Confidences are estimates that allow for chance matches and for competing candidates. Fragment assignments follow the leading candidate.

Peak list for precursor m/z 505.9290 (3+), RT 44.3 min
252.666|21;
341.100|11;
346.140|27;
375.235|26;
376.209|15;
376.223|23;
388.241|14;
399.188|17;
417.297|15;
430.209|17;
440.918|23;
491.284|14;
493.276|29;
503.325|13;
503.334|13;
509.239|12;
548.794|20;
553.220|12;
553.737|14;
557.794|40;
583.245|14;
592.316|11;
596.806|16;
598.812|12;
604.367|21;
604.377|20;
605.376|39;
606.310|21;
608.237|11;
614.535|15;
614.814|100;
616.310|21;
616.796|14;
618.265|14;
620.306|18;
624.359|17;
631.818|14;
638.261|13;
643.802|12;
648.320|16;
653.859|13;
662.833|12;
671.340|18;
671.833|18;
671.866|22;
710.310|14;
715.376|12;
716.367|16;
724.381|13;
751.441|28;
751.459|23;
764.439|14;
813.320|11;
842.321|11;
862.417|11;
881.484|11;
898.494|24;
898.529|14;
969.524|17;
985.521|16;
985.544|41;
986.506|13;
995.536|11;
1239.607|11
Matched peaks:
503.334: y4+
604.377: y5+
751.441: y6+
376.223: y6++
898.529: y7+
985.544: y8+
493.276: y8++
557.794: y9++
614.814: y10++
618.265: b6+
881.484: y7-NH3+
548.794: y9-H2O++
606.310: y10-NH3++
Best match: SSLNESFFTSLRK
Confidence in the match: confident
Close rivals: none found
Elemental formula: C67H106N18O22
Explained intensity: 31%
Bonds covered: 7 of 12
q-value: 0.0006
Protein: Uncharacterized protein (NEF87_003837, A0ABY6HVK3)
Residues: 73-85
Taxon: Candidatus Lokiarchaeum
Precursor neutral mass: 1514.765 Da

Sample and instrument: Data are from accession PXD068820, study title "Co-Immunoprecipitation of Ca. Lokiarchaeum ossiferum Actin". Source species: Candidatus Lokiarchaeum ossiferum. Conditions of this sample: material: formaldehyde-crosslinked cell lysate; treatment: anti-Lokiactin antibody pull-down; extract: immunoprecipitation, on-bead digest. The sample was digested using trypsin. Measurements were performed with timsTOF HT as the instrument.